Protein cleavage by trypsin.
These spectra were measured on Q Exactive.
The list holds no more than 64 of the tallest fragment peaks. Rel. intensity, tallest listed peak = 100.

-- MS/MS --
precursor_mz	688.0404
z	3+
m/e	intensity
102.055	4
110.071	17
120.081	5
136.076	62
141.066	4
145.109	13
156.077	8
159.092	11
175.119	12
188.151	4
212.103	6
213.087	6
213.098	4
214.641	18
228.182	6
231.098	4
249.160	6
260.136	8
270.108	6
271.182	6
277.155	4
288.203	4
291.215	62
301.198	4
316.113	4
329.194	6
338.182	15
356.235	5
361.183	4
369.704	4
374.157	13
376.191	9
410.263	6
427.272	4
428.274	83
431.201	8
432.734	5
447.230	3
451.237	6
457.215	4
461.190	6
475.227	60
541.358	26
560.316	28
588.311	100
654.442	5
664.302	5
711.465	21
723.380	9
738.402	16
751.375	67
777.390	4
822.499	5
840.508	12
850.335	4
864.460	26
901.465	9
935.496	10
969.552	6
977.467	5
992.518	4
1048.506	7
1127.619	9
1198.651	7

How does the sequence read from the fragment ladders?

Since the precursor at m/z 688.0404 has charge 3+, its neutral mass is 2061.099 Da.

Series: y; read from: C-terminus; start: water plus a proton (19.018):
y1 291.215: +272.197 = K(+144.10)
y2 428.274: +137.059 = H
y3 541.358: +113.084 = L/I
y4 654.442: +113.084 = L/I
y5 711.465: +57.023 = G
y6 840.508: +129.043 = E
y7 969.552: +129.044 = E
y9 1127.619: +158.067 = tentatively A + S, or G + T, order unknown
y10 1198.651: +71.032 = A
Beyond the last y ion, up to the whole peptide (MH+): 863.46 = an unassigned stretch

With a proton (1.007) as the starting point, the b ladder from the N-terminus reads:
b1 260.136: +259.129 = D with the terminal +144.10
b2 361.183: +101.047 = T
b3 475.227: +114.044 = N
b4 588.311: +113.084 = L/I
b5 751.375: +163.064 = Y
b6 864.460: +113.085 = L/I
b7 935.496: +71.036 = A
b8 992.518: +57.022 = G

Given the precursor mass, the b ion at 992.518 and the y ion at 969.552 break bonds that are 101.04 apart: T

Calculated mass 2061.099 Da; matched peptide [iTRAQ4plex]-DTNIYLAGTEEGLIHK[iTRAQ4plex]. The steps do not tell L from I, so the letters chosen there are not shown by the ladders.

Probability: 0.99
Assignments: E immonium (102.055), H immonium (110.071), Y immonium (136.076), tag ion (145.109), int. TE-H2O (213.087), y2²⁺ (214.641), int. TE (231.098), int. IY-CO (249.160), b1 (260.136), y3²⁺ (271.182), int. IY (277.155), y1 (291.215), int. EEG (316.113), y5²⁺ (356.235), b2 (361.183), y2-H2O (410.263), y2 (428.274), a3 (447.230), b3-H2O (457.215), b3 (475.227), y3 (541.358), a4 (560.316), b4 (588.311), y4 (654.442), y5 (711.465), a5 (723.380), b5 (751.375), y6-H2O (822.499), y6 (840.508), b6 (864.460), b7 (935.496), y7 (969.552), b8 (992.518), y9 (1127.619), y10 (1198.651)